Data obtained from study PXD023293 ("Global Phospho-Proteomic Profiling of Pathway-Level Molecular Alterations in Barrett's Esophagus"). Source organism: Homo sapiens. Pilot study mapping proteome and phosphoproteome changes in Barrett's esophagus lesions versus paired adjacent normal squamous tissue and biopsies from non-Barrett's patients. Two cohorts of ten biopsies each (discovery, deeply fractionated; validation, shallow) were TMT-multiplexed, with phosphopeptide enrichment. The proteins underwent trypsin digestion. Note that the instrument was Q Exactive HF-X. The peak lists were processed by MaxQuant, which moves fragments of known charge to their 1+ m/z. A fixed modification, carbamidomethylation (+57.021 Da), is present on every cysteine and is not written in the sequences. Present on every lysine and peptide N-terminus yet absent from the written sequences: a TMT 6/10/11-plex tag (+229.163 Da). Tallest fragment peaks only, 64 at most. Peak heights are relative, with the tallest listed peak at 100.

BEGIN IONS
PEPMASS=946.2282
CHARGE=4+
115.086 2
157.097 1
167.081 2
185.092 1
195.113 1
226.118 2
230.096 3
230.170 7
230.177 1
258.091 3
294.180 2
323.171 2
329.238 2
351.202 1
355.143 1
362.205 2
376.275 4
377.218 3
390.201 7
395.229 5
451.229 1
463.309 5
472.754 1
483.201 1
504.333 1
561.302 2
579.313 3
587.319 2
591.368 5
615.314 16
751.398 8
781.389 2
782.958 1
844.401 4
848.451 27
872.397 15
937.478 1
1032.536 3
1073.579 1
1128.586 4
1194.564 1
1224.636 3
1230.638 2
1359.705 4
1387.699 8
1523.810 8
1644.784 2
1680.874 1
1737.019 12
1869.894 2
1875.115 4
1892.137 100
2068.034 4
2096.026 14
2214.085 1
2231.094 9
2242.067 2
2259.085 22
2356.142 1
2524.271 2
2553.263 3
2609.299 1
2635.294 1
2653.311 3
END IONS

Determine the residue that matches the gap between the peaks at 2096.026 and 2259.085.
Difference 163.059, in line with tyrosine (Y) (residue mass 163.063).

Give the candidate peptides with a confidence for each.
CPQPCPPQQCQQKYPPVTPSPPCQSK (prob. 0.99)

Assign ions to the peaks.
376.275 y(1)
463.309 y(2)
591.368 y(3)
751.398 y(4)
848.451 y(5)
1032.536 y(7)
1230.638 y(9)
1523.810 y(12)
390.201 b(1)
615.314 b(3)
872.397 b(5)
1194.564 b(8)
2096.026 b(13)
2259.085 b(14)
2356.142 b(15)
2653.311 b(18)
2242.067 b(14)-NH3
2635.294 b(18)-H2O
362.205 a(1)
587.319 a(3)
844.401 a(5)
2068.034 a(13)
2231.094 a(14)
157.097 int. PS-CO
167.081 int. PS-H2O
185.092 int. PS
195.113 int. PP
226.118 int. PQ
230.096 int. PC-CO
258.091 int. PC
294.180 int. PPV
323.171 int. PQP
355.143 int. PCP
395.229 int. PPVT
451.229 int. PPQQ
483.201 int. PQPC
579.313 int. PPVTPS
230.170 cleaved tag

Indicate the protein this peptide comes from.
Small proline-rich protein 2A (SPRR2A, P35326), residues 41 to 66.

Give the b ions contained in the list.
b1, b3, b5, b8, b13, b14, b15 and b18.